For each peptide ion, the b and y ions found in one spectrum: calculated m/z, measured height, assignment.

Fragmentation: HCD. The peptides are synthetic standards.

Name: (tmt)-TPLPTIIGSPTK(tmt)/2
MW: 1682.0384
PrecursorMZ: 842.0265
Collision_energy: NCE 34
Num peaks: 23
331.218 100 b1
376.276 16 y1
428.271 2 b2
477.323 3 y2
541.355 59 b3
571.853 14 y9²⁺
574.376 55 y3
628.395 1 y10²⁺
661.408 17 y4
676.921 10 y11²⁺
718.430 56 y5
739.455 8 b5
831.514 35 y6
852.539 16 b6
944.598 9 y7
965.623 12 b7
1022.645 5 b8
1045.646 4 y8
1109.677 9 b9
1142.698 50 y9
1255.782 3 y10
1307.777 2 b11
1352.835 39 y11

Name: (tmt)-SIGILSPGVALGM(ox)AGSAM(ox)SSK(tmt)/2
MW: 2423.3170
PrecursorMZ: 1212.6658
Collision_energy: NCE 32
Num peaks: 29
317.202 28 b1
376.276 28 y1
430.286 26 b2
463.308 15 y2
487.308 45 b3
550.340 17 y3
600.392 75 b4
697.375 5 y4
713.476 81 b5
768.412 6 y5
800.508 100 b6
812.915 4 y15²⁺
855.444 4 y6
856.431 1 y16²⁺
897.561 1 b7
912.466 9 y7
954.582 12 b8
983.503 9 y8
1053.651 24 b9
1124.688 19 b10
1187.560 6 y10
1237.772 13 b11
1294.793 6 b12
1300.644 3 y11
1371.681 4 y12
1441.829 2 b13
1624.824 6 y15
1711.856 3 y16
1824.940 2 y17

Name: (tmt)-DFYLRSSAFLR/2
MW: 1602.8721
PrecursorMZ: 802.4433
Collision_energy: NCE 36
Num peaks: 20
175.119 70 y1
288.203 5 y2
345.197 27 b1
435.271 3 y3
462.761 2 b5²⁺
492.266 12 b2
506.309 3 y4
556.814 3 y9²⁺
585.311 3 b8²⁺
630.348 100 y10²⁺
655.329 17 b3
658.845 10 b9²⁺
680.373 18 y6
715.388 12 b10²⁺
768.413 13 b4
924.514 3 b5
1169.615 3 b8
1259.690 3 y10
1316.684 8 b9
1429.768 20 b10

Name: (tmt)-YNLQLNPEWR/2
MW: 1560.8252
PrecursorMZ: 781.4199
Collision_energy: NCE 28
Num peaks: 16
175.119 28 y1
361.198 100 y2
393.234 26 b1
507.276 18 b2
587.294 21 y4
620.361 14 b3
701.337 10 y5
748.419 26 b4
814.421 11 y6
861.503 25 b5
942.479 10 y7
975.546 43 b6
1055.563 5 y8
1169.606 15 y9
1201.641 36 b8
1387.721 5 b9

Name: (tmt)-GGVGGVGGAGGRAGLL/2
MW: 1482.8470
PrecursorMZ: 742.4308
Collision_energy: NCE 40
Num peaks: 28
132.102 11 y1
245.186 7 y2
287.192 53 b1
344.213 100 b2
443.282 57 b3
500.303 38 b4
556.312 46 b12²⁺
557.324 88 b5
586.367 9 y6
591.831 8 b13²⁺
599.339 8 y15²⁺
620.341 12 b14²⁺
643.389 17 y7
656.393 66 b6
676.883 13 b15²⁺
713.414 43 b7
714.426 19 y8
770.436 65 b8
771.447 29 y9
828.469 52 y10
841.473 51 b9
898.494 25 b10
927.537 20 y11
955.516 24 b11
984.559 23 y12
1041.580 71 y13
1140.648 16 y14
1197.670 18 y15

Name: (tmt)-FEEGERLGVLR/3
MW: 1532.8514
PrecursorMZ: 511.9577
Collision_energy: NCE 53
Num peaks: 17
175.119 100 y1
288.203 12 y2
357.243 3 y6²⁺
377.239 36 b1
387.271 5 y3
444.293 33 y4
450.275 3 y8²⁺
489.248 11 b6²⁺
506.281 41 b2
514.796 1 y9²⁺
545.790 2 b7²⁺
557.377 16 y5
574.301 3 b8²⁺
579.317 1 y10²⁺
635.324 16 b3
692.345 12 b4
821.388 7 b5

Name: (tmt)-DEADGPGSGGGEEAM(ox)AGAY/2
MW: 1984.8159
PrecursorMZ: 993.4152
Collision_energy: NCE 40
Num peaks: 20
182.081 18 y1
253.118 7 y2
310.140 2 y3
345.197 25 b1
381.177 2 y4
474.240 27 b2
545.277 19 b3
599.249 3 y6
660.304 100 b4
717.325 46 b5
728.292 2 y7
814.378 5 b6
871.399 20 b7
958.432 18 b8
1015.453 13 b9
1072.474 14 b10
1129.496 11 b11
1258.538 10 b12
1387.581 6 b13
1458.618 3 b14

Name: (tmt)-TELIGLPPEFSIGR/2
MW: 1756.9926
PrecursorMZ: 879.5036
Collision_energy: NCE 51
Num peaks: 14
175.119 24 y1
232.140 8 y2
331.218 35 b1
345.224 4 y3
432.257 43 y4
460.260 100 b2
573.345 46 b3
579.325 8 y5
686.429 15 b4
708.367 1 y6
743.450 29 b5
805.420 3 y7
856.534 3 b6
902.473 4 y8

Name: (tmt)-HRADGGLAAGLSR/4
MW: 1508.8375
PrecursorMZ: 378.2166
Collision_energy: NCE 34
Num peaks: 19
175.119 19 y1
188.121 3 y3²⁺
252.150 2 y5²⁺
262.151 44 y2
297.687 2 b3²⁺
355.201 33 b4²⁺
367.229 2 b1
375.235 17 y3
383.712 8 b5²⁺
412.222 83 b6²⁺
432.257 92 y4
468.764 100 b7²⁺
503.294 34 y5
504.283 70 b8²⁺
539.801 6 b9²⁺
568.312 7 b10²⁺
574.331 4 y6
823.437 6 b6
936.521 3 b7

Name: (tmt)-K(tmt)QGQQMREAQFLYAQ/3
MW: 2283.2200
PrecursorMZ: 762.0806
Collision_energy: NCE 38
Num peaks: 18
147.076 100 y1
218.114 54 y2
294.218 7 b1²⁺
358.247 6 b2²⁺
381.177 5 y3
386.758 2 b3²⁺
450.787 8 b4²⁺
514.816 7 b5²⁺
580.337 4 b6²⁺
587.428 15 b1
658.387 7 b7²⁺
722.908 7 b8²⁺
758.427 19 b9²⁺
772.508 3 b3
822.456 80 b10²⁺
895.990 65 b11²⁺
952.532 26 b12²⁺
1034.064 10 b13²⁺

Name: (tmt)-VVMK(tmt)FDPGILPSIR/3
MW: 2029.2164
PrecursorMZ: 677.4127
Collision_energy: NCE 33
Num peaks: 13
175.119 5 y1
329.239 3 b1
428.307 2 b2
458.806 2 b4²⁺
472.288 2 y4
532.341 2 b5²⁺
585.372 1 y5
589.854 100 b6²⁺
666.891 2 b8²⁺
723.433 4 b9²⁺
779.975 4 b10²⁺
851.500 3 y13²⁺
852.530 33 y8

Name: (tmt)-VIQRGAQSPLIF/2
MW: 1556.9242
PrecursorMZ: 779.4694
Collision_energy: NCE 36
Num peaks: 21
166.086 5 y1
279.170 13 y2
329.239 18 b1
392.254 2 y3
427.774 3 b6²⁺
442.323 6 b2
489.307 5 y4
491.803 12 b7²⁺
535.319 28 b8²⁺
570.381 4 b3
576.339 1 y5
583.846 24 b9²⁺
640.388 100 b10²⁺
696.930 30 b11²⁺
726.482 1 b4
854.541 1 b6
982.600 3 b7
1069.632 5 b8
1116.616 2 y10
1229.700 5 y11
1279.768 6 b10